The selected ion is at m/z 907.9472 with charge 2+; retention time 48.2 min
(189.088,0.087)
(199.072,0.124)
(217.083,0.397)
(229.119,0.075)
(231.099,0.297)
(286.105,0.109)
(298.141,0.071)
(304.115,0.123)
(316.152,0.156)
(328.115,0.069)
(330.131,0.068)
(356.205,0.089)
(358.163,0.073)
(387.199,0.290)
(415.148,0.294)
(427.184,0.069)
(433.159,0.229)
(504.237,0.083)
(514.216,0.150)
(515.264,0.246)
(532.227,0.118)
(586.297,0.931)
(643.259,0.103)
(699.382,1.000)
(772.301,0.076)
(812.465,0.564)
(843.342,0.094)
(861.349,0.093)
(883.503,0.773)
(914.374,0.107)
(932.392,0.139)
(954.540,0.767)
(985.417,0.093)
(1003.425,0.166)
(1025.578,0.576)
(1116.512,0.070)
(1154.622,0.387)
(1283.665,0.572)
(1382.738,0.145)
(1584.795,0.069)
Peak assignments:
  231.099 y2 +PD
  387.199 y3 +R
  515.264 y4 +Q
  586.297 y5 +A
  699.382 y6 +I
  812.465 y7 +I
  883.503 y8 +A
  954.540 y9 +A
  1025.578 y10 +A
  1154.622 y11 +E
  1283.665 y12 +E
  1382.738 y13 +V
  217.083 b2 +SE
  304.115 b3 +S
  433.159 b4 +E
  532.227 b5 +V
  861.349 b8 +EEA
  932.392 b9 +A
  1003.425 b10 +A
  1116.512 b11 +I
  1584.795 b15
  199.072 b2-H2O
  286.105 b3-H2O
  415.148 b4-H2O
  514.216 b5-H2O
  643.259 b6-H2O
  772.301 b7-H2O
  843.342 b8-H2O
  914.374 b9-H2O
  985.417 b10-H2O
  189.088 a2
  229.119 internal EV
  298.141 internal SEV-H2O
  316.152 internal SEV
  330.131 internal EEA
  356.205 internal AQR
  358.163 internal EVE
Hits:
  SESEVEEAAAIIAQRPD, very strong, 99%
Elemental formula: C75H123N21O31 | Theoretical neutral mass: 1813.8694 Da | Mass error: +5.8 ppm | Explained intensity: 98% | Backbone bonds with an ion: 14 of 16 | Protein's organism: Homo sapiens | Order taken from the database: S1-E2, P16-D17

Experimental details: The specimen is from Homo sapiens. These are HCD spectra.